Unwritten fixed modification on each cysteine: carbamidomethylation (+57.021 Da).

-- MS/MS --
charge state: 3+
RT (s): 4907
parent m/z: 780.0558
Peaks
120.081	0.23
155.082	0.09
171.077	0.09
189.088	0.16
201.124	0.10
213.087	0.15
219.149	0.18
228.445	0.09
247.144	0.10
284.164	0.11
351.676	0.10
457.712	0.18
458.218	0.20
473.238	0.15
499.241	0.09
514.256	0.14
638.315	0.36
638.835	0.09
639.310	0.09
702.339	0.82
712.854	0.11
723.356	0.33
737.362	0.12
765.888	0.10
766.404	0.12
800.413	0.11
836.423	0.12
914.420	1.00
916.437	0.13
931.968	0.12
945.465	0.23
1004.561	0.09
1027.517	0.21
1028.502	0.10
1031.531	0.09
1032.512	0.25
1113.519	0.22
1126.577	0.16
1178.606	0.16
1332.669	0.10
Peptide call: TSLSSPPWQEVVLPDPAEETR
Confidence in the match: 0.90
PTMs: none; Formula: C103H160N26O36; Precursor error: -1.4 ppm; Bond coverage: 7 of 20; Protein: Large ribosomal subunit protein bL21m (Mrpl21, A0A8I5ZYV7); Stretches of unproven order: T1-S2, L3-S5, P6-E10, P14-D15, P16-R21
Explained peaks: 914.420: y8, 702.339: y6, 1113.519: b10, 1027.517: y9, 458.218: b5-H2O, 457.712: y8 2+, 189.088: b2, 1126.577: y10, 213.087: int. PD, 514.256: y9 2+, 737.362: int. PPWQEV, 931.968: y16 2+, 284.164: b3-H2O, 351.676: y6 2+, 201.124: int. SL, 171.077: b2-H2O

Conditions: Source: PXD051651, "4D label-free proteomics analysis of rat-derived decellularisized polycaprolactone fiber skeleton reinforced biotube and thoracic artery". The sample comes from Rattus norvegicus. Sample conditions: material: decellularized polycaprolactone fiber reinforced biotube. Proteolysis: trypsin. These are HCD spectra acquired on Orbitrap Fusion.